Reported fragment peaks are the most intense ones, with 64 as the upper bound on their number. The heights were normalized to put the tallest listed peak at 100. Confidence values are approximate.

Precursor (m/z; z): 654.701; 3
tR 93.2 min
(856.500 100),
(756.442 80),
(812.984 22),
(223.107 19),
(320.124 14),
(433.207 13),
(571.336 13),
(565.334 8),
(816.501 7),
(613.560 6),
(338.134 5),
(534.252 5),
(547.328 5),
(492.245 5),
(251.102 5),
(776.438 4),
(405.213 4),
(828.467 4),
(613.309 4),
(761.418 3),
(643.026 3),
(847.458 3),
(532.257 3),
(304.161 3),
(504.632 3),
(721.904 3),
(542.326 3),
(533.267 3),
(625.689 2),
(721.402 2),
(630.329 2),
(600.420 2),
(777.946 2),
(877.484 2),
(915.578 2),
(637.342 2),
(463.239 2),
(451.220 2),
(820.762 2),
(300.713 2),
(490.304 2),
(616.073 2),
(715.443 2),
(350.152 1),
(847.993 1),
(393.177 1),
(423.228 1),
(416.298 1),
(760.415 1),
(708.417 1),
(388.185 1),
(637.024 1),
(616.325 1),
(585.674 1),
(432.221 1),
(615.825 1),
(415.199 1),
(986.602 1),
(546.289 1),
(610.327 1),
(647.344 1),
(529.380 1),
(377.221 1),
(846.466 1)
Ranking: {"SYSLPSEIKELDAILKR": "90%"}
Formula: C88H148N22O28 | Monoisotopic mass: 1961.0833 Da | Explained intensity: 71% | Backbone bonds with an ion: 8 of 16 | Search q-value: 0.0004 | Measured neutral mass: 1961.081 Da
Labelled peaks:
(856.500 100) <y15^2+>,
(756.442 80) <y13^2+>,
(812.984 22) <y14^2+>,
(223.107 19) <a2>,
(320.124 14) <b3-H2O>,
(433.207 13) <b4-H2O>,
(571.336 13) <y15^3+>,
(565.334 8) <?>,
(816.501 7) <?>,
(613.560 6) <?>,
(338.134 5) <b3>,
(534.252 5) <?>,
(547.328 5) <?>,
(492.245 5) <?>,
(251.102 5) <b2>,
(776.438 4) <?>,
(405.213 4) <?>,
(828.467 4) <?>,
(613.309 4) <?>,
(761.418 3) <?>,
(643.026 3) <?>,
(847.458 3) <?>,
(532.257 3) <?>,
(304.161 3) <?>,
(504.632 3) <?>,
(721.904 3) <?>,
(542.326 3) <y14^3+>,
(533.267 3) <?>,
(625.689 2) <y16^3+>,
(721.402 2) <?>,
(630.329 2) <?>,
(600.420 2) <y5>,
(777.946 2) <?>,
(877.484 2) <?>,
(915.578 2) <?>,
(637.342 2) <?>,
(463.239 2) <?>,
(451.220 2) <b4>,
(820.762 2) <?>,
(300.713 2) <y5^2+>,
(490.304 2) <?>,
(616.073 2) <?>,
(715.443 2) <y6>,
(350.152 1) <?>,
(847.993 1) <y15-NH3^2+>,
(393.177 1) <?>,
(423.228 1) <?>,
(416.298 1) <y3>,
(760.415 1) <?>,
(708.417 1) <?>,
(388.185 1) <?>,
(637.024 1) <?>,
(616.325 1) <?>,
(585.674 1) <?>,
(432.221 1) <?>,
(615.825 1) <?>,
(415.199 1) <?>,
(986.602 1) <?>,
(546.289 1) <?>,
(610.327 1) <?>,
(647.344 1) <?>,
(529.380 1) <y4>,
(377.221 1) <?>,
(846.466 1) <?>

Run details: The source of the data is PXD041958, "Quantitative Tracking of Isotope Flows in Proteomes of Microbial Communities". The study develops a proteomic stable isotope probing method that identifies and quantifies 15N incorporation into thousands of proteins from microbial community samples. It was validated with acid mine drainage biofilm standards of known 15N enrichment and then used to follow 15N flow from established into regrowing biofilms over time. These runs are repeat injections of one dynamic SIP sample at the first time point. Experimental condition: organism: acid mine drainage microbial community; material: biofilm; time: time point 0; setting: laboratory bioreactor, 40 °C, aerobic. Digest: trypsin. Fragmentation was carried out by CID, with LTQ Orbitrap Velos as the instrument.